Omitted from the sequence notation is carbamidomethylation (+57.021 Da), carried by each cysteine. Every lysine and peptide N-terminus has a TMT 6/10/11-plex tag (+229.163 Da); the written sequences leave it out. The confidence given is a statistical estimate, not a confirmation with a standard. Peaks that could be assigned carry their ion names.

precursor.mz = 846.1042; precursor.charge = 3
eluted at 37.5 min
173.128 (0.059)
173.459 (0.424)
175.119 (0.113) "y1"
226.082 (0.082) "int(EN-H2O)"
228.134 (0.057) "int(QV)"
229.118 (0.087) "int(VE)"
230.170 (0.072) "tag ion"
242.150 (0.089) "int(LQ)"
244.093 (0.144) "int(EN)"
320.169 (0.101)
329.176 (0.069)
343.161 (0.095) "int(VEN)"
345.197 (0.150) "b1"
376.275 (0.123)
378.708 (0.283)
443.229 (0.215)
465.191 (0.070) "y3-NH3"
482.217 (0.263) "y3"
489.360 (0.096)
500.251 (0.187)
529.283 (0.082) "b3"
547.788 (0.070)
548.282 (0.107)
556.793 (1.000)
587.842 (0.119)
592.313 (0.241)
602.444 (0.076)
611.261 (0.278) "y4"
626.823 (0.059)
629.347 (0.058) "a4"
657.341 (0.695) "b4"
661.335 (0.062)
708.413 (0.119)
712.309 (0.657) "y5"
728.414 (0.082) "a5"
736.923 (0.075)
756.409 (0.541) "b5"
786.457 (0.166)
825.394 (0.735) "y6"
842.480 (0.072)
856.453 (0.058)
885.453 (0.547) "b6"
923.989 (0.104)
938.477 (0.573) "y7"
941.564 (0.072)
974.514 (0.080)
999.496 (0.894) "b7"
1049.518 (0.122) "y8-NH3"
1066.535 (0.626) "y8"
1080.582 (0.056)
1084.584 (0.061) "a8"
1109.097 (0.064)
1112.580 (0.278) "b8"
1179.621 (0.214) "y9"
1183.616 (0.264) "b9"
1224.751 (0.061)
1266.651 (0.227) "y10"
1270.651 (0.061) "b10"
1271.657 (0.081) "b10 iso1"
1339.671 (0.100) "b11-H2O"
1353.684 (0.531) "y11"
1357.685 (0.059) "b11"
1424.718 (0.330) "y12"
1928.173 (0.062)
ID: DPSQVENLASSLQLITECFR - 99%
Molecular formula: C106[13C]4H179N28[15N]O37S
Monoisotopic mass: 2535.2842 Da
Intensity explained: 69%
Bond coverage: 17 of 19
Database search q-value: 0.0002
From protein: Ataxin-10 (ATXN10, Q9UBB4)
Location: 67-86
Protein's organism: Homo sapiens
Precursor neutral mass: 2535.291 Da
Order not fixed by the main ion series: P2-S3, C18-F19

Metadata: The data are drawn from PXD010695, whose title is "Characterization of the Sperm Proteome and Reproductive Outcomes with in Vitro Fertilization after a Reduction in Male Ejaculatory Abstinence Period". Source species: Homo sapiens. Recorded for this sample: material: sperm from semen; clinical group: normal. Proteins were proteolysed with trypsin. Recorded with HCD fragmentation (instrument: Orbitrap Fusion).